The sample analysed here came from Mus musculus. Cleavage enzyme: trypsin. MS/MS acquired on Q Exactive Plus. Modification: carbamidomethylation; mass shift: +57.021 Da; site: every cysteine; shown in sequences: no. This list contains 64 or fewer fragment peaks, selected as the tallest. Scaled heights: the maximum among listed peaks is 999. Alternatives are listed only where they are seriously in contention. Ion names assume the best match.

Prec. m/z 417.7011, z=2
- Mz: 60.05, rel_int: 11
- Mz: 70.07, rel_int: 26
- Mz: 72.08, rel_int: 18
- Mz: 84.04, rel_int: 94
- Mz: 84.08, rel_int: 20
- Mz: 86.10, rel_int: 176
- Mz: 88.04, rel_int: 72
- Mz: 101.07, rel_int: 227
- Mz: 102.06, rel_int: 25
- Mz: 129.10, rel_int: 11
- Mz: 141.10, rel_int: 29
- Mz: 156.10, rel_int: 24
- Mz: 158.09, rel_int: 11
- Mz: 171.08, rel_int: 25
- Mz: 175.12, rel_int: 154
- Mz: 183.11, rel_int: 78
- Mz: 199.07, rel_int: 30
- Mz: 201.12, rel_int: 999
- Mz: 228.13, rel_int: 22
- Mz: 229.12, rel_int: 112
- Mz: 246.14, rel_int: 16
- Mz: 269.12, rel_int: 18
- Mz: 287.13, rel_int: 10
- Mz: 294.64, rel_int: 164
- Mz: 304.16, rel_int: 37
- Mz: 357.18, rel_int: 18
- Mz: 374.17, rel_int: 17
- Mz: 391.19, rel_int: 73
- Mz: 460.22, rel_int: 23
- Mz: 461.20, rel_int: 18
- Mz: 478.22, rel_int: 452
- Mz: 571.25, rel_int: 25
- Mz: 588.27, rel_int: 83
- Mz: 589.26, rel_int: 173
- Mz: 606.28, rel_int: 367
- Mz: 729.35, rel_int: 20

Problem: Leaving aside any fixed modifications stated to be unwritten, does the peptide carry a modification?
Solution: No, none.

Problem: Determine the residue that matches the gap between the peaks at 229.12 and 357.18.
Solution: Gap 128.06: glutamine (Q), residue mass 128.06.

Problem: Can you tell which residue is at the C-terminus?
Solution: Arginine, R.

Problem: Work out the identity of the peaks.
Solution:
  175.12 y1 +R
  304.16 y2 +E
  391.19 y3 +S
  478.22 y4 +S
  606.28 y5 +Q
  229.12 b2 +DL
  357.18 b3 +Q
  158.09 y1-NH3
  287.13 y2-NH3
  374.17 y3-NH3
  460.22 y4-H2O
  461.20 y4-NH3
  588.27 y5-H2O
  589.26 y5-NH3
  294.64 y5-H2O^2
  88.04 a1
  201.12 a2
  60.05 imm. S
  84.04 imm. E-H2O
  86.10 imm. L/I
  101.07 imm. Q
  102.06 imm. E

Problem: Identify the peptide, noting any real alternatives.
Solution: DLQSSER
Est. probability: 99%

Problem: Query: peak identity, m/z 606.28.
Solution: The ion y5 accounts for m/z 606.28: the last 5 residues (QSSER), charge 1+.

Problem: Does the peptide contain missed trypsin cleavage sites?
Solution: None were missed.